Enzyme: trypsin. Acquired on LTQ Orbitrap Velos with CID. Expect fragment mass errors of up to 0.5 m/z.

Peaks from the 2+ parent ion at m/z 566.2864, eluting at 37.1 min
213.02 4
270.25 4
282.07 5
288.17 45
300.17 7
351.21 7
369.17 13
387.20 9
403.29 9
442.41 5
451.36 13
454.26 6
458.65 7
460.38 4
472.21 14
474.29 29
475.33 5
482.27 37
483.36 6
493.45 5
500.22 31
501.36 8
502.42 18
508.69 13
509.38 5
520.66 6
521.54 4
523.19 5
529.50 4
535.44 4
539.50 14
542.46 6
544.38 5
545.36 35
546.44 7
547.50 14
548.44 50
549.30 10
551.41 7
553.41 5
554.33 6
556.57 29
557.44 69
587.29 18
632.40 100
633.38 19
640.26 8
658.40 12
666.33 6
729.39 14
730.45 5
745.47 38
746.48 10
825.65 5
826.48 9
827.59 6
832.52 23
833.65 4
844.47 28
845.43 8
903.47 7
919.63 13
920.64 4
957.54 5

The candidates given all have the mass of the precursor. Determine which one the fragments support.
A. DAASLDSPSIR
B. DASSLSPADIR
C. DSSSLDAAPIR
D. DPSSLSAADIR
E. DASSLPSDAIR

Result: D, DPSSLSAADIR. Number of matched b and y ions: 6 for A, 8 for B, 4 for C, 19 for D and 6 for E.

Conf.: 99%
Fragment ions:
y6 632.40
parent-H2O^2+ 557.44
y2 288.17
y7 745.47
b5-H2O 482.27
y5 545.36
b5 500.22
y4 474.29
b9 844.47
y8 832.52
y6 isotope 633.38
b6 587.29
b8 729.39
y9 919.63
b4-H2O 369.17
y9-H2O^2+ 451.36
b7 658.40
y7 isotope 746.48
y3 403.29
b4 387.20
b9-H2O 826.48
b9 isotope 845.43
b7-H2O 640.26
b5 isotope 501.36
b3 300.17
y5 isotope 546.44
b9-H2O isotope 827.59
b5-H2O isotope 483.36
b3-H2O 282.07
b10 957.54
b8 isotope 730.45
y4 isotope 475.33
y9 isotope 920.64
b2 213.02
y9^2+ 460.38
y8 isotope 833.65
y2-H2O 270.25